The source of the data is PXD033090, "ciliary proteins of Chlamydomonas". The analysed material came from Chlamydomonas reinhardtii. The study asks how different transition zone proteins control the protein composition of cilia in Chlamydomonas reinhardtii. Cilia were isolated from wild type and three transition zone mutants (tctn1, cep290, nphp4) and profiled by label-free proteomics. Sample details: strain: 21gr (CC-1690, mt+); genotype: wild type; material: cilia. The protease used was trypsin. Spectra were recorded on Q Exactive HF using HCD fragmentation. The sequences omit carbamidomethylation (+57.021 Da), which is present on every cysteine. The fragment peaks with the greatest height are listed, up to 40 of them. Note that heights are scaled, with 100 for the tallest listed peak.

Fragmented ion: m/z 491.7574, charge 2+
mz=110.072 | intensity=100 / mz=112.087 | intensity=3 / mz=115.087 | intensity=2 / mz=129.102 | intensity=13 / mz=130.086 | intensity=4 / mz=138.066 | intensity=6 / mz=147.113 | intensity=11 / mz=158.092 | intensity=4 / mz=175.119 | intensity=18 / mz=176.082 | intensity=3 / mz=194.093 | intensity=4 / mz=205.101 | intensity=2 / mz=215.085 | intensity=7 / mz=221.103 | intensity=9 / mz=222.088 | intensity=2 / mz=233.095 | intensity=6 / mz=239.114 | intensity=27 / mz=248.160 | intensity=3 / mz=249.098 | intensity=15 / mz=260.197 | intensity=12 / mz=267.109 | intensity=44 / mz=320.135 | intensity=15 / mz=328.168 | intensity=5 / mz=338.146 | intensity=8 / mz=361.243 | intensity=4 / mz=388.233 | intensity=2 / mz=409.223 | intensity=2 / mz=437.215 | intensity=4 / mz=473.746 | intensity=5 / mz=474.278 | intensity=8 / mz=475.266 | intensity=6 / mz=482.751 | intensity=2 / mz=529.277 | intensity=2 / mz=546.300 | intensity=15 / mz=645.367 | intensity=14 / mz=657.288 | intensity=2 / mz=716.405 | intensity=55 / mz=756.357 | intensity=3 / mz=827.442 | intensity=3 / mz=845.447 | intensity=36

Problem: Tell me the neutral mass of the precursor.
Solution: 981.500 Da, which is the difference m/z − 1.00728 multiplied by 2.

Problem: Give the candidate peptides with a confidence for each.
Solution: HEAVASGGVR
Chance of being right: 99%
Alternative assignments: none

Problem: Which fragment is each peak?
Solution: 175.12 (y1 +R) | 388.23 (y4 +GGV) | 475.27 (y5 +S) | 546.30 (y6 +A) | 645.37 (y7 +V) | 716.41 (y8 +A) | 845.45 (y9 +E) | 267.11 (b2 +HE) | 338.15 (b3 +A) | 437.22 (b4 +V) | 158.09 (y1-NH3) | 529.28 (y6-NH3) | 827.44 (y9-H2O) | 249.10 (b2-H2O) | 320.14 (b3-H2O) | 239.11 (a2) | 409.22 (a4) | 482.75 (p-H2O++) | 110.07 (imm. H) | 112.09 (imm. R-NH3)

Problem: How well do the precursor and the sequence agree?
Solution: Theoretical m/z = 491.7569, thus error = +1.1 ppm.

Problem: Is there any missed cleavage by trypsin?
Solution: None.